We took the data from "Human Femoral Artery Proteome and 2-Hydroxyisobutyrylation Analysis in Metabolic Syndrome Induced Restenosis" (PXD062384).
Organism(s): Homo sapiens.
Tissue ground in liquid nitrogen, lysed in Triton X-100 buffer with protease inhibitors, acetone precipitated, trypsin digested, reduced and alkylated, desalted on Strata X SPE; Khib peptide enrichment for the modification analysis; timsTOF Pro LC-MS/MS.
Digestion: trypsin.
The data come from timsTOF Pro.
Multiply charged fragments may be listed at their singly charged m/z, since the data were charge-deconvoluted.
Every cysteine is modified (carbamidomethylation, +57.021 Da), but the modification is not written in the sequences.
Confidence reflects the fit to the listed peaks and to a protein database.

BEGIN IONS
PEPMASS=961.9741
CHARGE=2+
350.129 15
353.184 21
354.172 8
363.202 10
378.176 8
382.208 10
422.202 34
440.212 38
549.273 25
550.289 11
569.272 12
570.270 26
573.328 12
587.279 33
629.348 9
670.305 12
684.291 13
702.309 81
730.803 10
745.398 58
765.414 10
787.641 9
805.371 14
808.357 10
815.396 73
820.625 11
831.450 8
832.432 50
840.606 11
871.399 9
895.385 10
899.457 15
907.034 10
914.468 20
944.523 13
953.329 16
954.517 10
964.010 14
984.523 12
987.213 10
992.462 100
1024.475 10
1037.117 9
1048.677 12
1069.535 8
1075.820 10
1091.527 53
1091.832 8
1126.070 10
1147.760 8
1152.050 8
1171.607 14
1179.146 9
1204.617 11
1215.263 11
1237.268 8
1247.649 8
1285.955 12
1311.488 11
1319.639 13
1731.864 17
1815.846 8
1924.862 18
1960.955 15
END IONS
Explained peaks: 363.202 (y3), 549.273 (y4), 745.398 (y6), 992.462 (y8), 1204.617 (y10), 1319.639 (y11), 832.432 (b7), 1091.527 (b9), 353.184 (b3-NH3), 440.212 (b4-NH3), 587.279 (b5-NH3), 702.309 (b6-NH3), 815.396 (b7-NH3), 914.468 (b8-NH3)
Top hit: QIQSFDIVCSPVWTSR, probability 99%
Modified residues: only the fixed ones | Molecular formula: C85H131N23O26S | Precursor mass error: -1.0 ppm | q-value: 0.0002 | From protein: Collagen alpha-1(XII) chain (COL12A1, Q99715) | Position in protein: 2702-2717 | Observed mass: 1921.934 Da | Termini: one end was not made by the enzyme | Residues whose order the peaks leave open: Q1-F5, P11-V12, T14-R16